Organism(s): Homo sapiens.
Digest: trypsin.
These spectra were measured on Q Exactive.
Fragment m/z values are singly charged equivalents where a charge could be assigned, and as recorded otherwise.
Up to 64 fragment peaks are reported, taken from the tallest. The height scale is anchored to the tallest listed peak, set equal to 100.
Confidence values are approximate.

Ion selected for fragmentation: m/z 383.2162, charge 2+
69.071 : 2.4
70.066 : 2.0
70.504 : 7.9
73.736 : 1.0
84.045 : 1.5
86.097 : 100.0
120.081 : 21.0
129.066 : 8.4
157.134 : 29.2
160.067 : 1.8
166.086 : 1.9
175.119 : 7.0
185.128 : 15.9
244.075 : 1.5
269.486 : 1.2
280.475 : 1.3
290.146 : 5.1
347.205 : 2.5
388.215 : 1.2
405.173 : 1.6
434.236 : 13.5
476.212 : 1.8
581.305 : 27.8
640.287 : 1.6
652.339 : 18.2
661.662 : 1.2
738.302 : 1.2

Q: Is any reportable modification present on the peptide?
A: The answer is no.

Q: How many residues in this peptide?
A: A total of 7 residues.

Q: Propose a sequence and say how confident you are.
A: IAFSATR
Match probability: 99%
Other candidates: n/a

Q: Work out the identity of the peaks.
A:
m/z 175.119: y1
m/z 347.205: y3
m/z 434.236: y4
m/z 581.305: y5
m/z 652.339: y6
m/z 185.128: b2
m/z 157.134: a2
m/z 86.097: imm L/I
m/z 120.081: imm F

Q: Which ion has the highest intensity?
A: Assignment for m/z 86.097: imm L/I, i.e. the immonium ion of leucine or isoleucine.

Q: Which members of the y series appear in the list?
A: y1, y3, y4, y5 and y6.

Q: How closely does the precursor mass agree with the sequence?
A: The calculated value is m/z 383.2163, and the resulting error is -0.3 ppm.